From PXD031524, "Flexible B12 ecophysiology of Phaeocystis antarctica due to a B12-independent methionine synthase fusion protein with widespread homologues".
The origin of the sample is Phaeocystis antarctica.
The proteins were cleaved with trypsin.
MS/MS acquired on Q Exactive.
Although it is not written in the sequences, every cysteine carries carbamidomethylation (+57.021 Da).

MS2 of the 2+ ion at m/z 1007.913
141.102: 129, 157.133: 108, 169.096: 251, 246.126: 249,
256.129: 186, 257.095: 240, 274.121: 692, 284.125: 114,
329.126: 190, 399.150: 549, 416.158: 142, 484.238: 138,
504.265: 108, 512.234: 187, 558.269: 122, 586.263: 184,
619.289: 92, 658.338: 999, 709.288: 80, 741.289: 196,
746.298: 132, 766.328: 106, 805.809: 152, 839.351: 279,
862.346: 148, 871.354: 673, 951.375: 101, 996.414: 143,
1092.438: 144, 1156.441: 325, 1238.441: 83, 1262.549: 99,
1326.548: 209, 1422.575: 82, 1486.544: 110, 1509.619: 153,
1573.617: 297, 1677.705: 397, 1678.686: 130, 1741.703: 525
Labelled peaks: 504.265 (y4), 619.289 (y5), 766.328 (y6), 996.414 (y8), 1156.441 (y9), 1326.548 (y11), 1573.617 (y13), 1741.703 (y15), 871.354 (y15²⁺), 951.375 (y16²⁺), 274.121 (b2), 746.298 (b7), 1262.549 (y11-CH4SO), 1422.575 (y12-CH4SO), 1509.619 (y13-CH4SO), 1677.705 (y15-CH4SO), 839.351 (y15-CH4SO²⁺), 862.346 (y15-H2O²⁺), 246.126 (a2), 141.102 (internal PA-CO), 169.096 (internal PA), 256.129 (internal PAS), 329.126 (internal CPA), 416.158 (internal CPAS), 586.263 (internal PASCGI)
Best match: ICPASCGICTEM(ox)DKDEL
ID confidence: confident, 99%
Formula: C79H131N21O32S4; Calculated monoisotopic mass: 2013.8152 Da; Explained intensity: 64%; Neutral mass: 2013.811 Da